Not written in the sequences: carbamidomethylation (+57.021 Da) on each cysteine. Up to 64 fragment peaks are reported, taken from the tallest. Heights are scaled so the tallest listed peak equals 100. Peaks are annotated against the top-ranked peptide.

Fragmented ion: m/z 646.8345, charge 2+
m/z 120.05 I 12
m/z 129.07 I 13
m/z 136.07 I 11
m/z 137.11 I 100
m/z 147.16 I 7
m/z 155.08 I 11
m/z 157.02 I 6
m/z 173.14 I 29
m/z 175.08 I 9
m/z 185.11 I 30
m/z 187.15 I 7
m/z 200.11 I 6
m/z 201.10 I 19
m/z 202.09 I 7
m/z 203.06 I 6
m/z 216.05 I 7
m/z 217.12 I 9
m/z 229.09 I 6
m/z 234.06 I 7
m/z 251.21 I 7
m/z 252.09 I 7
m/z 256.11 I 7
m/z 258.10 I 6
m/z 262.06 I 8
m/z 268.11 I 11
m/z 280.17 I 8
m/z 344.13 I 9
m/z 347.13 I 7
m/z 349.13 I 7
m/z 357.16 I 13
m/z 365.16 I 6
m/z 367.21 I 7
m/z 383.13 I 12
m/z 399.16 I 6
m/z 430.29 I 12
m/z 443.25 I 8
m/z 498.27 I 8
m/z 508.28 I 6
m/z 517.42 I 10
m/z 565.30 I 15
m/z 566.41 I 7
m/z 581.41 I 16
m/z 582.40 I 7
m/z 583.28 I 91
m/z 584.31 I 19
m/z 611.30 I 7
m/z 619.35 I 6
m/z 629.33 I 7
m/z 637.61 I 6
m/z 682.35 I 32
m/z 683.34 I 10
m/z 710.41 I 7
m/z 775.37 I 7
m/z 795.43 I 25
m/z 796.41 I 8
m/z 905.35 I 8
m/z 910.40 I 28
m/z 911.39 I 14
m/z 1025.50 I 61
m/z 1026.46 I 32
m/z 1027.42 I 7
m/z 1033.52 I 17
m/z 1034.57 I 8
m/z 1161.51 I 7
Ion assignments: 185.11 y1, 256.11 y2, 357.16 y3, 583.28 y5, 682.35 y6, 795.43 y7, 910.40 y8, 1025.50 y9, 1161.51 y10, 581.41 y10^2, 268.11 b2, 383.13 b3, 498.27 b4, 611.30 b5, 710.41 b6, 565.30 y5-18, 251.21 b2-17, 365.16 b3-18, 566.41 y5-18 isotope, 584.31 y5 isotope, 683.34 y6 isotope, 796.41 y7 isotope, 911.39 y8 isotope, 1026.46 y9 isotope
Potential peptides:
1. MK(+8)DDLVPETAR(+10), probability 99%
PTMs: a heavy SILAC label on K2 and a heavy SILAC label on R11 | Chemical formula: C41[13C]12H91N9[15N]6O19S | Precursor mass error: -1.3 ppm | Matched intensity: 51% | Cleavages seen: 9 of 10 | Observed mass: 1291.654 Da | Order not fixed by the main ion series: P7-E8

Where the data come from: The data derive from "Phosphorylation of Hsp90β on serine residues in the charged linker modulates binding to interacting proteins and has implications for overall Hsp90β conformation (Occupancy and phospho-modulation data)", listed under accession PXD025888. Sampled organism(s): Homo sapiens. The data come from Orbitrap Fusion. Fragment m/z values are accurate only to about 0.5.